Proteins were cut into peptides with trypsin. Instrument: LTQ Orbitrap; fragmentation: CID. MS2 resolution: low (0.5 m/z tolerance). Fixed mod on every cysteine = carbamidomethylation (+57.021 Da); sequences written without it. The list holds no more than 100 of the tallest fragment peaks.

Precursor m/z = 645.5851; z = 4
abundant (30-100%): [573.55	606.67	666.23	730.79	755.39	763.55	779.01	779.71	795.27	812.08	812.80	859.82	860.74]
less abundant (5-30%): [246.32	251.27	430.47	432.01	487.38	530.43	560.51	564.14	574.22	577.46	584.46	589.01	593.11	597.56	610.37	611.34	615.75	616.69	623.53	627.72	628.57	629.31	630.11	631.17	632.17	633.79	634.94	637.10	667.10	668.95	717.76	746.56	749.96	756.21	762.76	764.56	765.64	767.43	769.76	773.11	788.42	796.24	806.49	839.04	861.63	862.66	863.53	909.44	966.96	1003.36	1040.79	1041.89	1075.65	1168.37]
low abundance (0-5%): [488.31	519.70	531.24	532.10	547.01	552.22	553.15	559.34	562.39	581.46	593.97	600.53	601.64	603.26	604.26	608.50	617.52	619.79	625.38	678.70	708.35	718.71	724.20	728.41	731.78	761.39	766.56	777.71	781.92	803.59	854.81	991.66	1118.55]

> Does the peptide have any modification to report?
Yes. To report: oxidation on M18.

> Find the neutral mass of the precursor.
(m/z − 1.00728) × 4 = 2578.311 Da.

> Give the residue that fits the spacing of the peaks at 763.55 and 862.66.
For a gap of 99.11, the match is valine (V), with residue mass 99.07.

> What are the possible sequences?
RPIAQWHTLQVEEEVDAM(+15.99)LAVK
Confidence: high, 99%

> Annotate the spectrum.
- 246.32: y2
- 577.46: y5
- 763.55: y7
- 862.66: y8
- 991.66: y9
- 625.38: y11 2+
- 610.37: y16 3+
- 730.79: b12 2+
- 530.43: b13 3+
- 859.82: b14 2+
- 573.55: b14 3+
- 606.67: b15 3+
- 755.39: b19 3+
- 779.01: b20 3+
- 812.08: b21 3+
- 795.27: y14 2+ or b13 2+
- 764.56: y7 isotope
- 863.53: y8 isotope

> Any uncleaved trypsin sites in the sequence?
The peptide contains none.

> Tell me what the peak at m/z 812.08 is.
That peak, m/z 812.08, is b21 3+: the first 21 residues (RPIAQWHTLQVEEEVDAMLAV), charge 3+.

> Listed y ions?
y2, y5, y7, y8, y9, y11 and y16.

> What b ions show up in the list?
b12, b13, b14, b15, b19, b20 and b21.